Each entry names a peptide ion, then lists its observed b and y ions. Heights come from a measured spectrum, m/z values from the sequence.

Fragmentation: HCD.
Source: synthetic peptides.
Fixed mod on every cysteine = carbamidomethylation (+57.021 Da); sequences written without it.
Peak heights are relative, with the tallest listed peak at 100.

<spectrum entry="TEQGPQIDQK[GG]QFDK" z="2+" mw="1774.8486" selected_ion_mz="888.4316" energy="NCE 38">
<moz>1022.490 409.208 262.140 231.098 779.405 537.267 147.113 1135.574 907.463 1360.686 1417.707 359.156 416.178 1263.633</moz>
<RelativeIntensity>100 74 73 72 63 62 61 49 41 23 21 16 13 10</RelativeIntensity>
<ion>"y(7)" "y(3)" "y(2)" "b(2)" "y(5)" "y(4)" "y(1)" "y(8)" "y(6)" "y(10)" "y(11)" "b(3)" "b(4)" "y(9)"</ion>
</spectrum>

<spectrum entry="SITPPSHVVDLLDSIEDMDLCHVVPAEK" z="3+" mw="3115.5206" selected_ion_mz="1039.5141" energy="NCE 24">
<moz>939.472 444.245 1337.149 1033.531 1408.186 543.314 201.123 302.171 526.781 642.382 649.815 909.960 1042.506 1287.614 1359.659 1542.693 707.329 779.441 871.908 1167.583 1238.080 1374.726</moz>
<RelativeIntensity>100 39 24 14 10 6 4 4 4 4 4 4 4 4 4 4 2 2 2 2 2 2</RelativeIntensity>
<ion>"y(8)" "y(4)" "b(24)^2" "b(10)" "y(25)^2" "y(5)" "b(2)" "b(3)" "y(9)^2" "y(6)" "y(11)^2" "b(17)^2" "y(18)^2" "b(23)^2" "y(24)^2" "y(13)" "y(12)^2" "y(7)" "y(15)^2" "y(10)" "b(22)^2" "b(13)"</ion>
</spectrum>

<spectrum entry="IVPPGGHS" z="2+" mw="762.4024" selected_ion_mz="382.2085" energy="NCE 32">
<moz>454.204 551.257 276.132 213.160 227.606 325.666 357.152 243.109 300.130 106.050 650.326</moz>
<RelativeIntensity>100 86 61 16 16 16 16 8 8 5 4</RelativeIntensity>
<ion>"y(5)" "y(6)" "y(6)^2" "b(2)" "y(5)^2" "y(7)^2" "y(4)" "y(2)" "y(3)" "y(1)" "y(7)"</ion>
</spectrum>

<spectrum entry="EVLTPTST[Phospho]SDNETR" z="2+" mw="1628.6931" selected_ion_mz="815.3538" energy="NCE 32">
<moz>1187.458 594.232 229.118 721.311 342.202 644.756 519.252 443.250 276.167 1288.505 989.357 634.279 175.119 1401.589</moz>
<RelativeIntensity>100 94 80 45 31 26 23 21 18 15 13 12 7 5</RelativeIntensity>
<ion>"y(10)" "y(10)^2" "b(2)" "y(6)" "b(3)" "y(11)^2" "y(4)" "b(4)" "y(2)" "y(11)" "y(8)" "y(5)" "y(1)" "y(12)"</ion>
</spectrum>